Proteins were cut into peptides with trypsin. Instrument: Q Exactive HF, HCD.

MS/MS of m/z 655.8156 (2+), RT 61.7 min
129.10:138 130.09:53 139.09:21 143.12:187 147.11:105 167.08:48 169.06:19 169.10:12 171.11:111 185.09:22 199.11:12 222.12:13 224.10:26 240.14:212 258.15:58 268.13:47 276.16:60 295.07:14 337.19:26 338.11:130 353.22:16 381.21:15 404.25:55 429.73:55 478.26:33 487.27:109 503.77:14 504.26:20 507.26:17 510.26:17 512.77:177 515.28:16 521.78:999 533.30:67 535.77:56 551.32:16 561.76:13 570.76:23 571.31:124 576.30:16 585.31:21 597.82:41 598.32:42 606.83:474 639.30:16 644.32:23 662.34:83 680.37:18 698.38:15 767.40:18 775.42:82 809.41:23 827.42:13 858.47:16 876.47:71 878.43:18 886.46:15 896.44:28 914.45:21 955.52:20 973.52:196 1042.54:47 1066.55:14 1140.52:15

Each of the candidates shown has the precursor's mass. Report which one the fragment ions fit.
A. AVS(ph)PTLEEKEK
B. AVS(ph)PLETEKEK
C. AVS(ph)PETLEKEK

AVS(ph)PTLEEKEK (A). Matching the b and y ions to the spectrum gives 13 for A, 11 for B and 11 for C.

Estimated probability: 0.99
Peak identities: 147.11 -> y1; 276.16 -> y2; 404.25 -> y3; 533.30 -> y4; 662.34 -> y5; 775.42 -> y6; 876.47 -> y7; 973.52 -> y8; 487.27 -> y8²⁺; 1140.52 -> y9; 570.76 -> y9²⁺; 171.11 -> b2; 338.11 -> b3; 129.10 -> y1-H2O; 130.09 -> y1-NH3; 258.15 -> y2-H2O; 515.28 -> y4-H2O; 644.32 -> y5-H2O; 858.47 -> y7-H2O; 429.73 -> y7-H2O²⁺; 955.52 -> y8-H2O; 478.26 -> y8-H2O²⁺; 1042.54 -> y9-H3PO4; 521.78 -> y9-H3PO4²⁺; 561.76 -> y9-H2O²⁺; 571.31 -> y10-H3PO4²⁺; 240.14 -> b3-H3PO4; 337.19 -> b4-H3PO4; 551.32 -> b6-H3PO4; 680.37 -> b7-H3PO4; 809.41 -> b8-H3PO4; 1066.55 -> b10-H3PO4; 143.12 -> a2; 606.83 -> precursor-H3PO4²⁺; 199.11 -> internal PT; 698.38 -> internal PTLEEK